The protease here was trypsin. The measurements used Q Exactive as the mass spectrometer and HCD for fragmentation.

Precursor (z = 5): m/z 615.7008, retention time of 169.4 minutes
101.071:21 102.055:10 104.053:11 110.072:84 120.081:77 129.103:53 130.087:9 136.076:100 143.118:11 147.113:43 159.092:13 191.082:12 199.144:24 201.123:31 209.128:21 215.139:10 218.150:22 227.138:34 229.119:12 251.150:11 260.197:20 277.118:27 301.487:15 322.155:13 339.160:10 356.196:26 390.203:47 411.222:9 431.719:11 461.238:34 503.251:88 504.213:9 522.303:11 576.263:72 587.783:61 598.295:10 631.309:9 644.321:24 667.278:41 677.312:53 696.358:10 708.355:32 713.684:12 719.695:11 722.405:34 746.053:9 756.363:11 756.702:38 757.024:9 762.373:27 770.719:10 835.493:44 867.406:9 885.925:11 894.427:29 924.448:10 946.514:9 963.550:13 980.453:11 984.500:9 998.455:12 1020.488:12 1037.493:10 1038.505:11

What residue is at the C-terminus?
K, that is, lysine.

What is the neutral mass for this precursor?
From (m/z − 1.00728) × 5 we get 3073.468 Da.

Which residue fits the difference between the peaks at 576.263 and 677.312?
The residue mass of threonine (T) is 101.048, which matches the gap of 101.049.

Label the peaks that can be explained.
136.08 → imm(Y)
110.07 → imm(H)
120.08 → imm(F)
576.26 → y5
587.78 → b10(2+)
129.10 → y1-H2O
677.31 → y6
147.11 → y1
667.28 → b5
461.24 → y4
201.12 → y2-NH3
894.43 → y16(2+)
762.37 → b20(3+)
644.32 → b11(2+)
218.15 → y2
101.07 → imm(Q)
1020.49 → y9
251.15 → internal LH
1038.51 → b9 13C
104.05 → imm(M)
1037.49 → b9
339.16 → y6(2+)
215.14 → internal LT
102.06 → imm(E)
130.09 → y1-NH3
504.21 → b4

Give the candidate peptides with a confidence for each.
1. KMDEYVASLHLPSFDAHLTELTDDQAK [0.99]